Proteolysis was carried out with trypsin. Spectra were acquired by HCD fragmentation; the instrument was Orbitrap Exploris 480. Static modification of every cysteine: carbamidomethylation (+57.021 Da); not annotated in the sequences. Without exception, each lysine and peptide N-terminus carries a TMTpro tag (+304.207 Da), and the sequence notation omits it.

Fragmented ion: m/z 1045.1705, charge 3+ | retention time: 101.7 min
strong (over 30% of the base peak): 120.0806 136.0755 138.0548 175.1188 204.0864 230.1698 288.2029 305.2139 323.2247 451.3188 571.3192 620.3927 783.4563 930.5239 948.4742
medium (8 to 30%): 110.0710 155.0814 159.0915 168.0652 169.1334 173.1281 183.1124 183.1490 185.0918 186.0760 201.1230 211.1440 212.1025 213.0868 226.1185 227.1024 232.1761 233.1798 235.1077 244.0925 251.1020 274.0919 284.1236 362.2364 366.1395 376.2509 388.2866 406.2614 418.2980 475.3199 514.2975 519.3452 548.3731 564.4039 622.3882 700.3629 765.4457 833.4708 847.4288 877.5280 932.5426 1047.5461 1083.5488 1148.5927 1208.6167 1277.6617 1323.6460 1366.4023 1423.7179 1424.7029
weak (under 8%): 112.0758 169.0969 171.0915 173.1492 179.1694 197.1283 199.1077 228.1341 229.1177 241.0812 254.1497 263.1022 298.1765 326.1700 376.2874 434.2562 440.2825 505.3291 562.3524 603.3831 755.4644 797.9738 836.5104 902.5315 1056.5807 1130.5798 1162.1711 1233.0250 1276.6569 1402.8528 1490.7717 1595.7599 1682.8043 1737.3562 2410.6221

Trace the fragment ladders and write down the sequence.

Precursor record: m/z 1045.1705 | charge 3+ | neutral mass 3132.490 Da.

y ions, from the C-terminus, starting at water plus a proton (19.018):
y1 175.1188: +156.1010 = R
y2 288.2029: +113.0841 = L/I
y4 514.2975: +226.0946 = maybe E + P; order not shown
y5 571.3192: +57.0217 = G
y6 700.3629: +129.0437 = E
y7 847.4288: +147.0659 = F
y8 948.4742: +101.0454 = T
y9 1047.5461: +99.0719 = V
y10 1148.5927: +101.0466 = T
y11 1276.6569: +128.0642 = Q
y12 1423.7179: +147.0610 = F
y? 1682.8043: +259.0864 = maybe C(+57.02) + V, or M + Q; order not shown
Intact peptide (MH+) less the final y ion: 1450.69 = a gap, not read here

b series, N-terminal end first, starting from the mass of a proton (1.007):
b1 406.2614: +405.2541 = T with the terminal +304.21
b2 519.3452: +113.0838 = L/I
b3 620.3927: +101.0475 = T
b4 783.4563: +163.0636 = Y
b5 930.5239: +147.0676 = F
b7 1208.6167: +278.0928 = maybe D + Y, or F + M, or M + M(+15.99); order not shown
b8 1323.6460: +115.0293 = D
b? 1595.7599: +272.1139 = a gap, not read here

Across the two ladders, b 1323.6460 to the complement of y 1682.8043: 128.05 = Q
Across the two ladders, b 1595.7599 to the complement of y 1682.8043: 144.06 = maybe G + S; order not shown
Across the two ladders, b 1595.7599 to the complement of y 1423.7179: 115.03 = D

Sequence with mass gaps: TLTYF<gap 278.0928>DQ<gap 144.06>DFQTVTFEG<gap 226.0946>LR. L is written for L/I.

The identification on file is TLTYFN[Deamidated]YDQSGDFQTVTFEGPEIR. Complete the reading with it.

278.0928: N[Deamidated]Y, 278.090 by calculation
144.06: SG, 144.053 by calculation
226.0946: PE, 226.095 by calculation
The peptide's calculated mass is 3132.489 Da.

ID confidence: 95%
Ion assignments: 175.1188 (y(1)) | 288.2029 (y(2)) | 514.2975 (y(4)) | 571.3192 (y(5)) | 700.3629 (y(6)) | 847.4288 (y(7)) | 948.4742 (y(8)) | 1047.5461 (y(9)) | 1148.5927 (y(10)) | 1276.6569 (y(11)) | 1423.7179 (y(12)) | 1682.8043 (y(15)) | 406.2614 (b(1)) | 519.3452 (b(2)) | 620.3927 (b(3)) | 783.4563 (b(4)) | 930.5239 (b(5)) | 1208.6167 (b(7)) | 1323.6460 (b(8)) | 1595.7599 (b(11)) | 1130.5798 (y(10)-H2O) | 765.4457 (b(4)-H2O) | 755.4644 (a(4)) | 902.5315 (a(5)) | 284.1236 (int EGP) | 120.0806 (imm. F) | 136.0755 (imm. Y) | 305.2139 (cleaved tag) | 1277.6617 (y(11) isotope)